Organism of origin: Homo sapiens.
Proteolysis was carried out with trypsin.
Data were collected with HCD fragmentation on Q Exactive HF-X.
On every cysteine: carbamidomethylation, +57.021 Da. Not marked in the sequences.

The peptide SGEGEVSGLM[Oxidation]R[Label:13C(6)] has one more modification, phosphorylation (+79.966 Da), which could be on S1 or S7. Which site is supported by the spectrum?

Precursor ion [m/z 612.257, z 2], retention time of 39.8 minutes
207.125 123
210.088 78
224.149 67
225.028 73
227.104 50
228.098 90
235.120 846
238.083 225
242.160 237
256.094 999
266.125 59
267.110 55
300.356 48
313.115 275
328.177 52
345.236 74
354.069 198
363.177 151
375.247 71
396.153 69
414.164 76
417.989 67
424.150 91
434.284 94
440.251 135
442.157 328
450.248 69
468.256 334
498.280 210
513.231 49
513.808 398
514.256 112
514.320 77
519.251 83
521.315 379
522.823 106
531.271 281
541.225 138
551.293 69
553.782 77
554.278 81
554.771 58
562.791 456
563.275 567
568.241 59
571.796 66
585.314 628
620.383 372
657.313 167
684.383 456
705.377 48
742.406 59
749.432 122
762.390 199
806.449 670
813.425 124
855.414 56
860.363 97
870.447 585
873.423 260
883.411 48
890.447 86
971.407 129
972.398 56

Fits S1, not S7: y5 at 585.314, y6 at 684.383 and y8 at 870.447. The site of modification is S1; the peptide is S[Phospho]GEGEVSGLM[Oxidation]R[Label:13C(6)].

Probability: 99%
Fragment ions: 225.028 b2; 256.094 b3-H3PO4; 313.115 b4-H3PO4; 328.177 y2; 354.069 b3; 434.284 y4-CH4SO; 442.157 b5-H3PO4; 498.280 y4; 521.315 y5-CH4SO; 541.225 b6-H3PO4; 563.275 precursor-H3PO4 2+; 585.314 y5; 620.383 y6-CH4SO; 684.383 y6; 749.432 y7-CH4SO; 806.449 y8-CH4SO; 813.425 y7; 870.447 y8